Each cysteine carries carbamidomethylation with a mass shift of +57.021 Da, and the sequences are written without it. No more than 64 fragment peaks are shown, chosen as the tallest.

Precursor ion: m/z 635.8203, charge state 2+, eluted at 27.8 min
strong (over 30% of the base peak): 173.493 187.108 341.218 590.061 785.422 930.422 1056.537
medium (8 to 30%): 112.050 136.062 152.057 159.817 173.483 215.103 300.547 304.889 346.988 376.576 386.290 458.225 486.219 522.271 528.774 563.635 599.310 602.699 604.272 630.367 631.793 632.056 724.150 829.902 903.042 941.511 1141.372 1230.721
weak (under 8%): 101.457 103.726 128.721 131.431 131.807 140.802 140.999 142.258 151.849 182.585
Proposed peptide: DVDGVSM[Oxidation]PIPPK
Reliability: 0.85
Lower-ranked matches: anything else, 0.15
Mods: oxidation on M7
Molecular formula: C55H91N13O19S
Precursor error: -1.1 ppm
Cleavages seen: 4 of 11
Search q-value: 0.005
Stretches of unproven order: D1-V2, G4-V5, S6-I9, P10-K12
Peaks accounted for: 187.108 [a2]; 215.103 [b2]; 341.218 [y3]; 458.225 [a5]; 486.219 [b5]; 528.774 [y10^2]; 785.422 [y7]; 930.422 [b9]; 941.511 [y9]; 1056.537 [y10]

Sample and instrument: Digestion protease: trypsin. Instrument = Orbitrap Fusion; fragmentation = HCD.